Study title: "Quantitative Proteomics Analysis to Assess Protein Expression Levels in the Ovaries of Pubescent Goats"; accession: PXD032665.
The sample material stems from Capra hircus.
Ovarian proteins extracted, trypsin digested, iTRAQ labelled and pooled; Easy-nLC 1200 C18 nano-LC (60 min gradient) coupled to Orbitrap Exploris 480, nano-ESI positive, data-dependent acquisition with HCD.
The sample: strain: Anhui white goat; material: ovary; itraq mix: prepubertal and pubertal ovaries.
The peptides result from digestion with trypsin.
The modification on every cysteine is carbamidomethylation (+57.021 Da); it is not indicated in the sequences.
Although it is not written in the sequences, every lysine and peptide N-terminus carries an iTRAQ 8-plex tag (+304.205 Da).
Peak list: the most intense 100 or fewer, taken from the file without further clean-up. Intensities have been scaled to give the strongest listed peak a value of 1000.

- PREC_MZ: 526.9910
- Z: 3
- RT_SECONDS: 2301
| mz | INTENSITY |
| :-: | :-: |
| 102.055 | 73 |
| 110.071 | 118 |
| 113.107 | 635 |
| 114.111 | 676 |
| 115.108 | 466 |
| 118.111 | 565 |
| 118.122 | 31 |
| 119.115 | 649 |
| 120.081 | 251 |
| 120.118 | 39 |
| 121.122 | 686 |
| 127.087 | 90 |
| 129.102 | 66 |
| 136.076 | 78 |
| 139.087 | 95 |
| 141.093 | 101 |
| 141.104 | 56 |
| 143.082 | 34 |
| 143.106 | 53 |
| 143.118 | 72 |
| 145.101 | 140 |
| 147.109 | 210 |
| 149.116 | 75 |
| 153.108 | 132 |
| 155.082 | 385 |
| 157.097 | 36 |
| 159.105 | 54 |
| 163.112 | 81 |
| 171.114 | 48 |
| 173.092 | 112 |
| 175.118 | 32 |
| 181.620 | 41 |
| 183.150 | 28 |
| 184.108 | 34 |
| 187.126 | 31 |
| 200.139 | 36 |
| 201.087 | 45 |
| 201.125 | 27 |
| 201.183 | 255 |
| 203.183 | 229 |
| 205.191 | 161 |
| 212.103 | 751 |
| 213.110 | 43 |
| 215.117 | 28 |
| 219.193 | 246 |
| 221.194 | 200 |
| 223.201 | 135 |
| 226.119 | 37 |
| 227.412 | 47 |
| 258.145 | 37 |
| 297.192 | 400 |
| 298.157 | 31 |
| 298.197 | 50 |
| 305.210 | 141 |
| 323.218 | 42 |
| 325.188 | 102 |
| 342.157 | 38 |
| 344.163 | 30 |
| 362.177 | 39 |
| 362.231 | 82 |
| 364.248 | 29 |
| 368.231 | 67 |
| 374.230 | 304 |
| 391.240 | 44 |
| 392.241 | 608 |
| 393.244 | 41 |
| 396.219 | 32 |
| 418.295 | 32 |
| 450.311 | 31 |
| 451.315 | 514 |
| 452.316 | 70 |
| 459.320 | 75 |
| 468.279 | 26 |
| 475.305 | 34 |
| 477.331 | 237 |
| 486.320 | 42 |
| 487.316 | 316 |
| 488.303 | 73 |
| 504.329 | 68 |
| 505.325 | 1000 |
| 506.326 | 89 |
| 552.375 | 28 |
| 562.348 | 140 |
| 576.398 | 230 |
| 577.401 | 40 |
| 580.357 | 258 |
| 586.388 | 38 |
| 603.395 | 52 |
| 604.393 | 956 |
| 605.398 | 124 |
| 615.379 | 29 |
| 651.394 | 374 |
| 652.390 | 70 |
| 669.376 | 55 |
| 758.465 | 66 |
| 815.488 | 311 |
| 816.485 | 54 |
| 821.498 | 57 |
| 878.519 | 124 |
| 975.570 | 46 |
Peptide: SLVPGGIAEK (99%)
Modifications: only the fixed ones; Chemical formula: C57[13C]14H123N17[15N]2O20; Calculated monoisotopic mass: 1577.9602 Da; Precursor error: -5.7 ppm; Share of listed intensity explained: 70%; Bond coverage: 9 of 9; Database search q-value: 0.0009
Assigned peaks:
  102.055 imm. E
  113.107 tag reporter
  114.111 tag reporter
  115.108 tag reporter
  118.111 tag reporter
  118.122 tag reporter
  119.115 tag reporter
  120.118 tag reporter
  121.122 tag reporter
  127.087 internal PG-CO
  155.082 internal PG
  173.092 internal AE-CO
  201.087 internal AE
  212.103 internal PGG
  305.210 whole tag
  364.248 a1
  374.230 y4-NH3^2
  392.241 b1
  393.244 b1 M+1
  396.219 internal PGGIA
  451.315 y1
  452.316 y1 M+1
  477.331 a2
  487.316 b2-H2O
  505.325 b2
  506.326 b2 M+1
  562.348 y2-H2O
  576.398 a3
  577.401 a3 M+1
  580.357 y2
  586.388 b3-H2O
  604.393 b3
  605.398 b3 M+1
  651.394 y3
  758.465 b5
  815.488 b6
  816.485 b6 M+1
  821.498 y5
  878.519 y6
  975.570 y7